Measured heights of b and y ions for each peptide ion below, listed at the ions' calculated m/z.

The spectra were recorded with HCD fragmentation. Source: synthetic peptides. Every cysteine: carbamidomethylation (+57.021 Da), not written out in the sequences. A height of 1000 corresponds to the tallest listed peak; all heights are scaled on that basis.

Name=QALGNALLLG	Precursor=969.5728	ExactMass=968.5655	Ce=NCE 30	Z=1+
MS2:
<668.373, 1000> [b_7] | <555.289, 812> [b_6] | <313.187, 750> [b_3] | <781.457, 625> [b_8] | <200.103, 375> [b_2] | <484.251, 375> [b_5]
<894.541, 188> [b_9] | <370.208, 125> [b_4] | <189.123, 62> [y_2]
END

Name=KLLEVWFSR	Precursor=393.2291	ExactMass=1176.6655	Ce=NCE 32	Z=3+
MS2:
<409.219, 1000> [y_3] | <595.299, 400> [y_4] | <262.151, 340> [y_2] | <175.119, 300> [y_1] | <484.313, 140> [b_4] | <583.381, 130> [b_5]
<355.270, 80> [b_3] | <242.186, 40> [b_2] | <205.113, 20> [y_3++] | <694.367, 20> [y_5] | <769.461, 10> [b_6]
END

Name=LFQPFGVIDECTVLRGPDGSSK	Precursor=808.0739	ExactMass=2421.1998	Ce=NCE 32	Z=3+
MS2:
<1017.502, 1000> [y_19++] | <817.396, 500> [y_15++] | <895.441, 430> [y_17++] | <261.160, 370> [b_2] | <378.198, 290> [y_4] | <1520.701, 270> [y_14]
<760.854, 260> [y_14++] | <968.975, 260> [y_18++] | <1633.785, 220> [y_15] | <389.218, 170> [b_3] | <703.341, 170> [y_13++] | <1405.674, 170> [y_13]
<647.299, 160> [y_7] | <1276.631, 160> [y_12] | <916.485, 150> [y_9] | <803.401, 130> [y_8] | <866.930, 110> [y_16++] | <1116.601, 100> [y_11]
<147.113, 80> [y_1] | <1015.553, 70> [y_10] | <234.145, 60> [y_2] | <1081.531, 50> [y_20++] | <1789.875, 50> [y_17] | <590.278, 40> [y_6]
<638.819, 40> [y_12++] | <321.177, 20> [y_3]
END

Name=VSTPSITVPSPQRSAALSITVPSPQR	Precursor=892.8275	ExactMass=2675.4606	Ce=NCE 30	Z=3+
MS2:
<947.026, 1000> [b_19++] | <946.521, 980> [y_18++] | <1047.084, 450> [b_21++] | <1046.579, 410> [y_20++] | <584.315, 230> [y_5] | <1195.164, 220> [y_23++]
<996.055, 150> [y_19++] | <784.431, 140> [y_7] | <585.324, 70> [b_6] | <984.547, 70> [y_9] | <1103.121, 70> [y_21++] | <1146.637, 70> [y_22++]
<785.440, 50> [b_8] | <683.383, 40> [y_6] | <854.479, 40> [y_16++] | <897.515, 40> [y_8] | <1097.631, 30> [y_10] | <175.119, 20> [y_1]
<400.230, 20> [y_3] | <897.995, 20> [y_17++] | <997.549, 20> [b_20++] | <1168.668, 20> [y_11] | <1245.687, 20> [y_24++] | <187.108, 10> [b_2]
<1289.203, 10> [y_25++]
END

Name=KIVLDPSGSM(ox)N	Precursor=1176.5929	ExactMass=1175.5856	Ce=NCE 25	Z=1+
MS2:
<608.234, 1000> [y_6] | <569.366, 260> [b_5] | <723.261, 150> [y_7] | <1044.539, 80> [b_10] | <836.345, 70> [y_8] | <753.451, 50> [b_7]
<897.504, 50> [b_9] | <810.472, 30> [b_8] | <935.414, 30> [y_9] | <280.096, 20> [y_2] | <424.150, 20> [y_4] | <454.339, 20> [b_4]
<666.419, 10> [b_6] | <1048.498, 10> [y_10]
END

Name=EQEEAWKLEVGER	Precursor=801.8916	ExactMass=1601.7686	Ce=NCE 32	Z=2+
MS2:
<830.473, 1000> [y_7] | <702.378, 990> [y_6] | <1016.552, 850> [y_8] | <1087.589, 600> [y_9] | <589.294, 520> [y_5] | <460.251, 460> [y_4]
<1345.675, 380> [y_11] | <361.183, 330> [y_3] | <258.108, 310> [b_2] | <1216.632, 310> [y_10] | <175.119, 250> [y_1] | <673.341, 220> [y_11++]
<387.151, 160> [b_3] | <587.231, 130> [b_5] | <608.820, 130> [y_10++] | <516.194, 100> [b_4] | <737.370, 100> [y_12++] | <544.298, 80> [y_9++]
<508.780, 70> [y_8++] | <773.310, 70> [b_6] | <1014.489, 60> [b_8] | <415.740, 50> [y_7++] | <1143.532, 40> [b_9] | <304.162, 30> [y_2]
<572.269, 20> [b_9++] | <1242.600, 10> [b_10]
END

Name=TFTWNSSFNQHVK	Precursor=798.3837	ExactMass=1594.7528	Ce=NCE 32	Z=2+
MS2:
<1060.517, 1000> [y_9] | <249.123, 860> [b_2] | <946.474, 700> [y_8] | <859.442, 410> [y_7] | <1246.596, 390> [y_10] | <383.240, 380> [y_3]
<350.171, 360> [b_3] | <1347.644, 300> [y_11] | <772.410, 250> [y_6] | <625.342, 230> [y_5] | <246.181, 160> [y_2] | <147.113, 140> [y_1]
<674.326, 130> [y_11++] | <511.299, 90> [y_4] | <623.802, 90> [y_10++] | <530.762, 30> [y_9++] | <737.325, 20> [b_6] | <747.860, 20> [y_12++]
<1085.469, 20> [b_9] | <1350.586, 20> [b_11] | <473.741, 10> [y_8++] | <536.250, 10> [b_4]
END

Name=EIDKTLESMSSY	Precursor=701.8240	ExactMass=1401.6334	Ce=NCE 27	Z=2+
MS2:
<269.113, 1000> [y_2] | <182.081, 850> [y_1] | <356.145, 340> [y_3] | <829.430, 300> [b_7] | <916.462, 290> [b_8] | <1047.503, 260> [b_9]
<1134.535, 200> [b_10] | <1160.514, 200> [y_10] | <243.134, 130> [b_2] | <587.304, 130> [b_5] | <700.388, 130> [b_6] | <574.218, 100> [y_5]
<486.256, 80> [b_4] | <1221.567, 80> [b_11] | <487.186, 60> [y_4] | <703.260, 60> [y_6] | <567.771, 50> [b_10++] | <458.735, 40> [b_8++]
<1045.487, 40> [y_9] | <358.161, 30> [b_3] | <524.255, 20> [b_9++] | <816.344, 20> [y_7]
END

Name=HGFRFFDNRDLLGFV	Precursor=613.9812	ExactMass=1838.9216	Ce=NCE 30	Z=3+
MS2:
<788.394, 1000> [b_13++] | <861.929, 580> [b_14++] | <851.939, 320> [y_14++] | <118.086, 270> [y_1] | <759.884, 230> [b_12++] | <265.155, 180> [y_2]
<646.800, 140> [b_10++] | <454.214, 110> [b_7++] | <703.342, 110> [b_11++] | <907.421, 100> [b_7] | <933.515, 60> [y_8] | <823.428, 50> [y_13++]
<195.088, 40> [b_2] | <589.286, 30> [b_9++] | <249.632, 20> [b_4++] | <322.176, 20> [y_3] | <323.166, 20> [b_5++] | <396.701, 20> [b_6++]
<498.257, 20> [b_4]
END

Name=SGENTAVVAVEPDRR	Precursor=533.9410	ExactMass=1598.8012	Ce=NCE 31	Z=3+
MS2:
<663.860, 1000> [y_12++] | <556.315, 850> [y_10++] | <606.838, 650> [y_11++] | <520.796, 620> [y_9++] | <471.262, 480> [y_8++] | <145.061, 340> [b_2]
<331.220, 320> [y_2] | <728.381, 300> [y_13++] | <756.892, 220> [y_14++] | <274.103, 180> [b_3] | <421.728, 170> [y_7++] | <175.119, 100> [y_1]
<166.114, 90> [y_2++] | <543.300, 80> [y_4] | <272.154, 70> [y_4++] | <386.209, 60> [y_6++] | <388.146, 50> [b_4] | <489.194, 40> [b_5]
<336.675, 30> [y_5++] | <672.342, 30> [y_5] | <842.448, 30> [y_7] | <771.411, 20> [y_6] | <941.516, 20> [y_8]
END

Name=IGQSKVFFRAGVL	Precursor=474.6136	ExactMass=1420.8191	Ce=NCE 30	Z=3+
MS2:
<654.875, 1000> [y_12++] | <809.467, 450> [y_7] | <132.102, 350> [y_1] | <908.535, 290> [y_8] | <662.398, 250> [y_6] | <596.335, 230> [b_11++]
<645.870, 200> [b_12++] | <562.335, 140> [y_10++] | <171.113, 110> [b_2] | <518.819, 90> [y_9++] | <515.330, 80> [y_5] | <1123.662, 80> [y_10]
<626.364, 60> [y_11++] | <1036.630, 50> [y_9] | <299.171, 40> [b_3] | <613.367, 40> [b_6] | <231.170, 30> [y_2] | <514.298, 30> [b_5]
<532.306, 30> [b_9++] | <359.229, 20> [y_4] | <386.203, 20> [b_4]
END

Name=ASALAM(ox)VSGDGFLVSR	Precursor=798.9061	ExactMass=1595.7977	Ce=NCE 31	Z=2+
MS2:
<937.474, 1000> [y_9] | <1036.542, 500> [y_10] | <850.442, 340> [y_8] | <678.393, 330> [y_6] | <1183.578, 260> [y_11] | <1254.615, 240> [y_12]
<262.151, 180> [y_2] | <230.114, 160> [b_3] | <343.198, 150> [b_4] | <361.219, 90> [y_3] | <414.235, 90> [b_5] | <561.270, 80> [b_6]
<474.303, 70> [y_4] | <793.420, 70> [y_7] | <175.119, 50> [y_1] | <660.339, 40> [b_7] | <159.076, 20> [b_2] | <592.292, 20> [y_11++]
<621.372, 20> [y_5] | <1367.699, 20> [y_13]
END